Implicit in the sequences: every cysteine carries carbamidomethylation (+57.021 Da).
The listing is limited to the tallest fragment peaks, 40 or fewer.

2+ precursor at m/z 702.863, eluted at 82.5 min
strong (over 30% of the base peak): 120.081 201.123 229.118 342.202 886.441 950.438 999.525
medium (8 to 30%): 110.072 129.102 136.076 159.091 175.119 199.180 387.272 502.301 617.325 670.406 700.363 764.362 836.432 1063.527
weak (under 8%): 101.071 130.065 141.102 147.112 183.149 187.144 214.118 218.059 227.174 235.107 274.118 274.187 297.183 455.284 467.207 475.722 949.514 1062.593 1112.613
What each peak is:
| m/z | ion |
|---|---|
| 175.119 | y1 +R |
| 274.187 | y2 +V |
| 387.272 | y3 +I |
| 502.301 | y4 +D |
| 617.325 | y5 +D |
| 764.362 | y6 +M(ox) |
| 950.438 | y7 +W |
| 475.722 | y7++ |
| 1063.527 | y8 +L |
| 229.118 | b2 +DL |
| 342.202 | b3 +L |
| 455.284 | b4 +L |
| 700.363 | y6-CH4SO |
| 886.441 | y7-CH4SO |
| 467.207 | y7-NH3++ |
| 999.525 | y8-CH4SO |
| 1112.613 | y9-CH4SO |
| 201.123 | a2 |
| 199.180 | internal LL-CO |
| 227.174 | internal LL |
| 159.091 | W immonium |
Call: DLLLWM(ox)DDIVR
Est. probability: 99%
Modified residues: oxidation on M6
Elemental formula: C63H101N15O19S
Theoretical neutral mass: 1403.7119 Da
Explained intensity: 76%
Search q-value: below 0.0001
Protein match: Uncharacterized protein (DPMN_099605, A0A9D4R7D9)
Position in protein: 65-75
Species: Dreissena polymorpha
Observed mass: 1403.711 Da
Order not shown by the fragments: D1-L2

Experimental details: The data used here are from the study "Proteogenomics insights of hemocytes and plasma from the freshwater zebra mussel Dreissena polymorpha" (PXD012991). Species of origin: Dreissena polymorpha. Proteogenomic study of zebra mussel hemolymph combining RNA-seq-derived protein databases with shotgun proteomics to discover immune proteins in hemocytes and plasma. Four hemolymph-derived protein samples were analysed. The proteins underwent trypsin digestion. Mass spectrometer used: Q Exactive.